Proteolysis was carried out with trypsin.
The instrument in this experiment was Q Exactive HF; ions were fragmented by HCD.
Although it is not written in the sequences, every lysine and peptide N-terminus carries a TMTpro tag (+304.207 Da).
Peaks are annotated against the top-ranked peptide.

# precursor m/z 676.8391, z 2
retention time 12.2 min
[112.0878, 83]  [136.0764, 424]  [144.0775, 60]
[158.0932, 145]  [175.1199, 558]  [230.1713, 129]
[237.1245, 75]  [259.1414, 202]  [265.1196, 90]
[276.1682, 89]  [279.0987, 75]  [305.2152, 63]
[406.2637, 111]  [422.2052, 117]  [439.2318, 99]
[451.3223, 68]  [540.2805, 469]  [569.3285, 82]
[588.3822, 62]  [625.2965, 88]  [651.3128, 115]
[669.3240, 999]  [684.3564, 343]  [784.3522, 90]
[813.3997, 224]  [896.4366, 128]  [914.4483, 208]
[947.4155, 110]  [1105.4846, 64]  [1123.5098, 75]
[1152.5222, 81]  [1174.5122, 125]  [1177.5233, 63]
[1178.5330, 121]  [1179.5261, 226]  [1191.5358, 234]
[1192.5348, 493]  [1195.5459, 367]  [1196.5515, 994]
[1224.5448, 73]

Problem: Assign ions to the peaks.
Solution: 175.1199 y(1)+, 276.1682 y(2)+, 439.2318 y(3)+, 540.2805 y(4)+, 669.3240 y(5)+, 784.3522 y(6)+, 947.4155 y(7)+, 406.2637 b(1)+, 569.3285 b(2)+, 684.3564 b(3)+, 813.3997 b(4)+, 914.4483 b(5)+, 158.0932 y(1)-NH3+, 259.1414 y(2)-NH3+, 422.2052 y(3)-NH3+, 651.3128 y(5)-H2O+, 896.4366 b(5)-H2O+, 237.1245 internal TY-CO, 265.1196 internal TY, 279.0987 internal YD, 112.0878 R-NH3 immonium, 136.0764 Y immonium, 305.2152 tag ion

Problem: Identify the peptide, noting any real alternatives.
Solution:
1. TYDETYTR	firm

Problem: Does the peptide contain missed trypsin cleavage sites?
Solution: The peptide contains none.

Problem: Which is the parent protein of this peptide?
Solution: Protein phosphatase 1 regulatory subunit 12A (Ppp1r12a, Q9DBR7), residues 759 to 766.

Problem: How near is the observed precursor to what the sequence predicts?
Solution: The theoretical value, m/z 676.8363, yields a relative error of +4.1 ppm.